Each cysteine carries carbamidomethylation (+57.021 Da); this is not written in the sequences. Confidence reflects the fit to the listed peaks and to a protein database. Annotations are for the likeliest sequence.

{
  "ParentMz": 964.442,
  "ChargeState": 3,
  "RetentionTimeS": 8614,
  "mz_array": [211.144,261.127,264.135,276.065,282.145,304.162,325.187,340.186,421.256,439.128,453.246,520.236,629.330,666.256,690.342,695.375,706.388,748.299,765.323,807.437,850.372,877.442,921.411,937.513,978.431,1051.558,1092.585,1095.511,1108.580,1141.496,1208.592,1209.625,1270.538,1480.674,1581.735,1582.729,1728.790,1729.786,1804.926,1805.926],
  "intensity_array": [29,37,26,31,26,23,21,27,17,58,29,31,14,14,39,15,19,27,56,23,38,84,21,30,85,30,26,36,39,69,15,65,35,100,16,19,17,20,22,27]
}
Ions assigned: int. PL (211.144); b2 (276.065); y2 (304.162); int. PLE (340.186); b3 (439.128); y4 (520.236); b5 (666.256); y6 (690.342); b6-NH3 (748.299); b6 (765.323); y7 (850.372); y8 (921.411); y9 (978.431); y10 (1141.496); y11 (1270.538); y13 (1480.674); y14 (1581.735); y14 M+1 (1582.729); y15 (1728.790); y15 M+1 (1729.786)
Ranked matches:
- CDYINVPTTVFTPLEYGACGLSEER (99%)
Mods: only the fixed ones | Matched intensity: 56% | Observed mass: 2890.304 Da | Residues the ladder does not order: C1-D2, I4-N5, P7-V10, P13-L14, G20-L21, S22-E23, E24-R25

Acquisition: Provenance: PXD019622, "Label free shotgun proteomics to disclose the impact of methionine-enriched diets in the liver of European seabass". The biological material was derived from Dicentrarchus labrax. The sample: material: liver; time: 85 days of feeding. The digesting enzyme was trypsin. Measurements were performed with Q Exactive as the instrument.